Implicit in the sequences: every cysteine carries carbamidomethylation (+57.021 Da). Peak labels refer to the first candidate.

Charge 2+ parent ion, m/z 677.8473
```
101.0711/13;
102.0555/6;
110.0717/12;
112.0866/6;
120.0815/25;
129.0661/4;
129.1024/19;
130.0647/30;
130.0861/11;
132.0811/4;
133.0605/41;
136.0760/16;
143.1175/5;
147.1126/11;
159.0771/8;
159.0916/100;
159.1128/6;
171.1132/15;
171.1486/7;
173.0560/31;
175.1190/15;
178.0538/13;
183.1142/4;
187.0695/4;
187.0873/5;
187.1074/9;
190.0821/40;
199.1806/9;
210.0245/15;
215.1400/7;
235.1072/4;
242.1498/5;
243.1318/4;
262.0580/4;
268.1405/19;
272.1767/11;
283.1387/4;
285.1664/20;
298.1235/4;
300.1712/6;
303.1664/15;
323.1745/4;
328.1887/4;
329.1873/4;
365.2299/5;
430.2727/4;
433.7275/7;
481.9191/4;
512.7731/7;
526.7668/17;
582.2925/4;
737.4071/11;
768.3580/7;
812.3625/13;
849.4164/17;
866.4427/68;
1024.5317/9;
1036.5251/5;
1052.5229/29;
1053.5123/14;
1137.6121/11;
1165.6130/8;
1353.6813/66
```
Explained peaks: 133.0605 (y1 +N), 190.0821 (y2 +G), 303.1664 (y3 +I), 285.1664 (b2 +QR), 737.4071 (b7), 866.4427 (b8 +E), 433.7275 (b8 2+), 1052.5229 (b9 +W), 526.7668 (b9 2+), 1165.6130 (b10 +I), 173.0560 (y2-NH3), 268.1405 (b2-NH3), 849.4164 (b8-NH3), 101.0711 (a1), 1024.5317 (a9), 1137.6121 (a10), 143.1175 (internal GL-CO), 171.1132 (internal GL), 215.1400 (internal LE-CO), 243.1318 (internal LE), 272.1767 (internal WI-CO), 283.1387 (internal PGQ), 300.1712 (internal WI), 102.0555 (immonium E), 112.0866 (immonium R-NH3), 159.0916 (immonium W)
Possible sequences: {"QRPGQGLEWIGN": "secure"}
Mods: none; Elemental formula: C59H91N19O18; Calculated monoisotopic mass: 1353.6789 Da; Bonds covered: 6 of 11; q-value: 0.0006; Termini: one end was not made by the enzyme; Residues whose order the peaks leave open: Q1-R2, P3-L7

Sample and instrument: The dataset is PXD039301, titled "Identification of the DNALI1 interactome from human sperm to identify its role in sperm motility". The sample was taken from Homo sapiens. Sample details: material: sperm; treatment: IgG control immunoprecipitation; extract: immunoprecipitate, in-gel digest. Digestion protease: trypsin. Spectrometer: Orbitrap Fusion. Fragment peaks have been charge-reduced to 1+ wherever their charge could be determined.